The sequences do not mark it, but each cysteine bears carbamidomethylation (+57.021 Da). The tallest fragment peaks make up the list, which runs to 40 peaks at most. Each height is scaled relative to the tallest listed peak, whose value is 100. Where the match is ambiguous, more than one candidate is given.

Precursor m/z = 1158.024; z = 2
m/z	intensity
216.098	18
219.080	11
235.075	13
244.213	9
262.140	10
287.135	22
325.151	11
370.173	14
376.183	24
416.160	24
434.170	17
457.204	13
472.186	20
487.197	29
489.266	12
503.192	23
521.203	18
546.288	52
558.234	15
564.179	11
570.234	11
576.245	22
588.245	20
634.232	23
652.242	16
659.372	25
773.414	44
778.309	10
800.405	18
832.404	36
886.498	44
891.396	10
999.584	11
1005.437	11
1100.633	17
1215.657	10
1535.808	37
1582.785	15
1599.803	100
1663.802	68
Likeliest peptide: SGAAM(+15.99)SMPGMM(+31.99)DTILNLGLNDK
Estimated confidence: 45%
Alternative assignments: SGAAM(+15.99)SMPGM(+31.99)MDTILNLGLNDK, probability 40%
Neutral mass: 2314.033 Da
Peak labels for the first candidate: b3 (216.098), int. AM(+15.99) (219.080), int. M(+15.99)S (235.075), y2 (262.140), b4 (287.135), b5-CH4SO (370.173), y3 (376.183), b5-H2O (416.160), b5 (434.170), b6-CH4SO (457.204), y4 (489.266), b6-H2O (503.192), b6 (521.203), y5 (546.288), int. PGMM(+31.99)D (564.179), b7-CH4SO (588.245), b7-H2O (634.232), b7 (652.242), y6 (659.372), y7 (773.414), y15++ (832.404), y8 (886.498), y9 (999.584), y10 (1100.633), y11 (1215.657), y15 (1663.802)

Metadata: Derived from Entamoeba histolytica HM-1:IMSS. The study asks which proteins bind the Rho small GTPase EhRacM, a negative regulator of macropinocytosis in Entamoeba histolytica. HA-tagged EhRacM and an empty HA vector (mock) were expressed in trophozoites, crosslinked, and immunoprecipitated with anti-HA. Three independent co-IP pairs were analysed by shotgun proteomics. Sample conditions: strain: HM-1:IMSS; material: trophozoites; genotype: empty vector (pEhEx-HA mock); treatment: DSP crosslinking; medium: BIS medium; extract: anti-HA co-immunoprecipitation eluate. Protease: trypsin. The measurements were made on Orbitrap Fusion Lumos.